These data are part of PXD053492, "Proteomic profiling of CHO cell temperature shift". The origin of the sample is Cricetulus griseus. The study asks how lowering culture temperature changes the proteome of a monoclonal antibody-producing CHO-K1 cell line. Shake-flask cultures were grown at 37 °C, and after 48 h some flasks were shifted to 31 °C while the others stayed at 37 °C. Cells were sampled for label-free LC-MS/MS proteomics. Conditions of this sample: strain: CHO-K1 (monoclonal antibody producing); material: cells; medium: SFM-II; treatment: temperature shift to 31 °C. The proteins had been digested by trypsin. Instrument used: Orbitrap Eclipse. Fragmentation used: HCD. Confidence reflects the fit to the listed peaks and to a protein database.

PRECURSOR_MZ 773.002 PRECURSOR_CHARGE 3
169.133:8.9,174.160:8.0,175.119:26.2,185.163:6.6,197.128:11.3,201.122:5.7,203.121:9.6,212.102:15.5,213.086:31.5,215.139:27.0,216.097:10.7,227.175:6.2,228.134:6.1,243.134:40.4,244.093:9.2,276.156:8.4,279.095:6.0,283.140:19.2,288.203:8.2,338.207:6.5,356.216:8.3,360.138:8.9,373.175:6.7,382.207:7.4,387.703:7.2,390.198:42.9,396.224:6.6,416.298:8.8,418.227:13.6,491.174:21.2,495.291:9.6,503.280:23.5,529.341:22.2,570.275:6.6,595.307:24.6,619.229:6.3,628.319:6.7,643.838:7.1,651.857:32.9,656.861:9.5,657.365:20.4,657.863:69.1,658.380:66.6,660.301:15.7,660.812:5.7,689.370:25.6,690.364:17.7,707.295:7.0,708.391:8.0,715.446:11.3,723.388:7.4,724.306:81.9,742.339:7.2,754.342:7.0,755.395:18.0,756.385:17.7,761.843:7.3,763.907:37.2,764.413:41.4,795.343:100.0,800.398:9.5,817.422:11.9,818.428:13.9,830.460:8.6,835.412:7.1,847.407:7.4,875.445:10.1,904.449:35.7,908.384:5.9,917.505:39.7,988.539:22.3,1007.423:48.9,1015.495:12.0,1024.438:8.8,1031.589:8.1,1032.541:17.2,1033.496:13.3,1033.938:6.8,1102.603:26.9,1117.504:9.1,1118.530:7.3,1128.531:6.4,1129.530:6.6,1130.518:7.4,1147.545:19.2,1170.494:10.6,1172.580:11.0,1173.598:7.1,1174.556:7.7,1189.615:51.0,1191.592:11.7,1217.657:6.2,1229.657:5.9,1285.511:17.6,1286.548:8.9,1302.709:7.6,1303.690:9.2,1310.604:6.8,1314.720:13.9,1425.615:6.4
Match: RYTMGDAPDYDQSQWLNEK (fairly confident, 90%)
Formula: C100H145N27O35S; Explained intensity: 31%; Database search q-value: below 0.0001
Ion assignments: 276.156 [y(2)] | 390.198 [y(3)] | 503.280 [y(4)] | 689.370 [y(5)] | 817.422 [y(6)] | 904.449 [y(7)] | 1147.545 [y(9)] | 1310.604 [y(10)] | 1425.615 [y(11)] | 761.843 [y(12)^2+] | 724.306 [b(6)] | 795.343 [b(7)] | 1007.423 [b(9)] | 1170.494 [b(10)] | 1285.511 [b(11)] | 707.295 [b(12)^2+] | 373.175 [y(3)-NH3] | 800.398 [y(6)-NH3] | 1015.495 [y(8)-NH3] | 1129.530 [y(9)-H2O] | 1130.518 [y(9)-NH3] | 244.093 [int GDA] | 491.174 [int PDYD]